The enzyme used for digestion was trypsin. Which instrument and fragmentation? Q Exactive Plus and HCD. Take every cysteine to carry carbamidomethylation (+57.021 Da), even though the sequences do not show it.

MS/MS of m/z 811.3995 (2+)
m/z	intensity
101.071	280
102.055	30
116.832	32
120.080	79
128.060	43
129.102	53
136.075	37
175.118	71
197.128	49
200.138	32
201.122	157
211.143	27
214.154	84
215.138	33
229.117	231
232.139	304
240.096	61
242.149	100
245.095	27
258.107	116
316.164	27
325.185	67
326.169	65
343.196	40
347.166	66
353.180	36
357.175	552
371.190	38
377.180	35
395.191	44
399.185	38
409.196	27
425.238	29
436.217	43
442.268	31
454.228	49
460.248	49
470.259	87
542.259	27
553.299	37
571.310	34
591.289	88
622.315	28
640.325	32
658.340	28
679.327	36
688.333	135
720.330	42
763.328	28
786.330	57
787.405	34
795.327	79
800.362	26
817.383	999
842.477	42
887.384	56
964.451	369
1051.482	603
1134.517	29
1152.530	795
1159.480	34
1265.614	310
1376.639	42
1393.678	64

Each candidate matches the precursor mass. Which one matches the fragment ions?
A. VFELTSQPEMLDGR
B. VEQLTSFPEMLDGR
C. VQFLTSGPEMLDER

(B)

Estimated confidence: 99%
Fragment annotation: 101.071 -> Imm-Q | 102.055 -> Imm-E | 120.080 -> Imm-F | 175.118 -> y1 | 197.128 -> int LT-18 | 201.122 -> a2 | 214.154 -> int QL-28 | 215.138 -> int LT | 229.117 -> b2 | 232.139 -> y2 | 240.096 -> int EQ-18 | 242.149 -> int QL | 258.107 -> int EQ | 325.185 -> int QLT-18 | 343.196 -> int QLT | 347.166 -> y3 | 353.180 -> int EQL-18 | 357.175 -> b3 | 371.190 -> int EQL | 409.196 -> y7(2+) | 460.248 -> y4 | 470.259 -> b4 | 553.299 -> b5-18 | 571.310 -> b5 | 591.289 -> y5 | 640.325 -> b6-18 | 658.340 -> b6 | 688.333 -> y12-18(2+) | 720.330 -> y6 | 800.362 -> y7-17 | 817.383 -> y7 | 964.451 -> y8 | 1051.482 -> y9 | 1134.517 -> y10-18 | 1152.530 -> y10 | 1265.614 -> y11 | 1376.639 -> y12-17 | 1393.678 -> y12